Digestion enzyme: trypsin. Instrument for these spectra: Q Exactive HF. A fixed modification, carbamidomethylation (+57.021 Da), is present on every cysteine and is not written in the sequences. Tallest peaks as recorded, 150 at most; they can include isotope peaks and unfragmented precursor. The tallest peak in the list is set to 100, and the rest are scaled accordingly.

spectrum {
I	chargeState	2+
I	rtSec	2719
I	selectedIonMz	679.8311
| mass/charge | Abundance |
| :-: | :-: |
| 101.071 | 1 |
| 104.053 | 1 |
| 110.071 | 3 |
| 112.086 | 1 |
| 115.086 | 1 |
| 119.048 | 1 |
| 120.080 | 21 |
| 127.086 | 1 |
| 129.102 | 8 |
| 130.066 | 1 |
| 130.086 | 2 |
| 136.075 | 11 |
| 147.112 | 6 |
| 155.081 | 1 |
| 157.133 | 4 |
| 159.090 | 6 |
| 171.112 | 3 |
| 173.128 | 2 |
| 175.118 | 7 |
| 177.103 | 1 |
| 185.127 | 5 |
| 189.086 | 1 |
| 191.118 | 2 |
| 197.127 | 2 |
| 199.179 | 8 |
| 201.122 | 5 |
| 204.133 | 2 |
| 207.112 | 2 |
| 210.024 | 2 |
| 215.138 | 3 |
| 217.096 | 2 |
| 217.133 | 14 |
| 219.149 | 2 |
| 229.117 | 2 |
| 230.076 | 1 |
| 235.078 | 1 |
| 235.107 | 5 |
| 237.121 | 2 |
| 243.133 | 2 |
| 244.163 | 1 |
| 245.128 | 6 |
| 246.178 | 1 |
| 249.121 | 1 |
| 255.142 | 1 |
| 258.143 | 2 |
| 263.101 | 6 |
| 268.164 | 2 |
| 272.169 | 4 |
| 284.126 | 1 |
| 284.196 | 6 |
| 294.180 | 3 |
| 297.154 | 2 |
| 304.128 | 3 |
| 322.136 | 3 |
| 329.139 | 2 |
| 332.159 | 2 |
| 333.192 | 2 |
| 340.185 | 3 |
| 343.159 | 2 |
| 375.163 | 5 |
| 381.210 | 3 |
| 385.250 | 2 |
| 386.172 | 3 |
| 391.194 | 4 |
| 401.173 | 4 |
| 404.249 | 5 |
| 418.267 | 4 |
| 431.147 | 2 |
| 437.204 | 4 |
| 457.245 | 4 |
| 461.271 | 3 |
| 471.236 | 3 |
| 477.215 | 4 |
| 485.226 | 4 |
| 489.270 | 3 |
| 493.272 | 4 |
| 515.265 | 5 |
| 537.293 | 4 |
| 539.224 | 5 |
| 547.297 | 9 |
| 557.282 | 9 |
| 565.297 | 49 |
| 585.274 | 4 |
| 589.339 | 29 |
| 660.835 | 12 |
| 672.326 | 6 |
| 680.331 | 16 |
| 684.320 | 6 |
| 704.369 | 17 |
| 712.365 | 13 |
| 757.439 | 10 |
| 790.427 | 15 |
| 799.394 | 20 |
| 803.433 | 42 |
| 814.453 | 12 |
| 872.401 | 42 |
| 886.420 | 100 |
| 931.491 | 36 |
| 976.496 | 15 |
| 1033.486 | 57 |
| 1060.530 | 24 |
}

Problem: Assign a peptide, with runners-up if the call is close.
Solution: LDPFSSFPSSFK
Estimated confidence: 99%

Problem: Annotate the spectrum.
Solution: 147.112 is y1; 294.180 is y2; 381.210 is y3; 565.297 is y5; 712.365 is y6; 799.394 is y7; 886.420 is y8; 1033.486 is y9; 229.117 is b2; 129.102 is y1-H2O; 130.086 is y1-NH3; 391.194 is y7-H2O^2; 201.122 is a2; 304.128 is internal FSS-H2O; 322.136 is internal FSS; 332.159 is internal PFS; 120.080 is imm. F

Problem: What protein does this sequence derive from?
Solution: Uncharacterized protein (PPAR00522_LOCUS12654, A0A7S0YFB7, Polytomella parva), residues 154 to 165.

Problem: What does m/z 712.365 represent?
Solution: Assignment for m/z 712.365: y6, i.e. the last 6 residues (FPSSFK), charge 1+.

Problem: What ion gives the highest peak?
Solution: What appears at m/z 886.420 is y8, namely the last 8 residues (SSFPSSFK), charge 1+.